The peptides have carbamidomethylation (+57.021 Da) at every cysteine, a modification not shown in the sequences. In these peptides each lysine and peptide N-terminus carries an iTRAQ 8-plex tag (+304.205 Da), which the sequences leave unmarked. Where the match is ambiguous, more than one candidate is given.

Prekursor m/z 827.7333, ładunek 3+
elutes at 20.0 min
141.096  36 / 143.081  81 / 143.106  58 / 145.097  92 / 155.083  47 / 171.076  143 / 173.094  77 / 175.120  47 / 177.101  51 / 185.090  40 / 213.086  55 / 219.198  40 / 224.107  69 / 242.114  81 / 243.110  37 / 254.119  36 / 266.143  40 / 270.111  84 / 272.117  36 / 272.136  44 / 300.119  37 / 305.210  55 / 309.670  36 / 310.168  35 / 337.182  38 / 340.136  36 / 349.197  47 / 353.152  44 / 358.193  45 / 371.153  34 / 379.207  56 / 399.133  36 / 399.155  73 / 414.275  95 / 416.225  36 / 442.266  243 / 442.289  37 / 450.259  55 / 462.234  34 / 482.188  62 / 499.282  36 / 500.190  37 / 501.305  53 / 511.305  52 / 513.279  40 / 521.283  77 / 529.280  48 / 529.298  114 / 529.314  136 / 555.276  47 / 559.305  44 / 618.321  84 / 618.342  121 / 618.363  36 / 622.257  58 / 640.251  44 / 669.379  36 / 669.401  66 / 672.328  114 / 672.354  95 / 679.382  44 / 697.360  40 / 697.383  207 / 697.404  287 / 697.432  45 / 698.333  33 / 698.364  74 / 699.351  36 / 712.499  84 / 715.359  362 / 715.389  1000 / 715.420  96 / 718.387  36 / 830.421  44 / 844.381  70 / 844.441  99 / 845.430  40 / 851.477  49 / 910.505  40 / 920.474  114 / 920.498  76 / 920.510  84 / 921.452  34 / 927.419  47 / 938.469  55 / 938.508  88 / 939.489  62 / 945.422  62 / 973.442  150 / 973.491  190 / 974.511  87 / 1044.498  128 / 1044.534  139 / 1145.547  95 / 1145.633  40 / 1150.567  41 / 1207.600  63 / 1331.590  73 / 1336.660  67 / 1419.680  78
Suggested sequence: HSPAPGSPDGETAEEPPAAGFR, probability 99%
Modified residues: only the fixed ones; Precursor error: -3.8 ppm; Bonds covered: 17 of 21; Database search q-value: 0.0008; Taxon: Felis catus; Neutral mass: 2480.178 Da; Order not shown by the fragments: P3-A4, P8-D9, G20-F21
Annotated peaks: 175.120 is y(1), 379.207 is y(3), 521.283 is y(5), 618.342 is y(6), 309.670 is y(6)^2, 715.389 is y(7), 358.193 is y(7)^2, 844.441 is y(8), 973.491 is y(9), 1044.498 is y(10), 1145.547 is y(11), 844.381 is y(17)^2, 442.266 is b(1), 529.298 is b(2), 697.383 is b(4), 349.197 is b(4)^2, 851.477 is b(6), 938.508 is b(7), 1150.567 is b(9), 1207.600 is b(10), 1336.660 is b(11), 698.364 is y(7)-NH3, 679.382 is b(4)-H2O, 920.498 is b(7)-H2O, 1419.680 is b(12)-H2O, 414.275 is a(1), 501.305 is a(2), 669.401 is a(4), 910.505 is a(7), 143.081 is internal AA, 145.097 is internal TA-CO, 155.083 is internal PG, 173.094 is internal TA, 185.090 is internal SP, 213.086 is internal PD, 242.114 is internal PGS, 300.119 is internal SPD, 305.210 is cleaved tag

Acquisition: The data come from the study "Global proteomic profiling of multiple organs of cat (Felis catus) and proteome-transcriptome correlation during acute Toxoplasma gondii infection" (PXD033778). Sample organism: Felis catus. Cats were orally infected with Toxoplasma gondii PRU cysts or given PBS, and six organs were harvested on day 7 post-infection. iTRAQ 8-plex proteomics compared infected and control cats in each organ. Sample conditions: time: 7 days post-infection. For digestion, trypsin was used. Note that the instrument was TripleTOF 5600.